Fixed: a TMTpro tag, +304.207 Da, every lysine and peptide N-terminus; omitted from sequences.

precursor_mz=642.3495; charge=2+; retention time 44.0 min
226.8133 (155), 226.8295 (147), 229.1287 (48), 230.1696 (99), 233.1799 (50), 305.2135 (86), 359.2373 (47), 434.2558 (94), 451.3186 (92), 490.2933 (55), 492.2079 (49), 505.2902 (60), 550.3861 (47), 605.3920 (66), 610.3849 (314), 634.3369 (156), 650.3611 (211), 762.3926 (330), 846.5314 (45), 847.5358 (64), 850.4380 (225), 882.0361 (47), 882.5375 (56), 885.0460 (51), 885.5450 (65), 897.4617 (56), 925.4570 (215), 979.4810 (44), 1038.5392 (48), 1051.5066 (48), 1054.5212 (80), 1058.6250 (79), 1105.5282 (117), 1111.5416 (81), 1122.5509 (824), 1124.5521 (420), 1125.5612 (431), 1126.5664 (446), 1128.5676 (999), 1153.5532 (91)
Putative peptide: EAEQYIAR
Conf.: firm, 99%
Close rivals: nothing close
Modified residues: only the fixed ones
Share of listed intensity explained: 24%
Bonds covered: 6 of 7
Stretches of unproven order: A7-R8
Fragment assignments: y2-NH3 at 229.1287, intact tag at 305.2135, y3 at 359.2373, b1 at 434.2558, internal AEQY at 492.2079, b2 at 505.2902, b3 at 634.3369, y5 at 650.3611, b4 at 762.3926, y7 at 850.4380, a5 at 897.4617, b5 at 925.4570, b6 at 1038.5392

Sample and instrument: Digestion of the proteins employed trypsin. MS instrument: Orbitrap Fusion Lumos.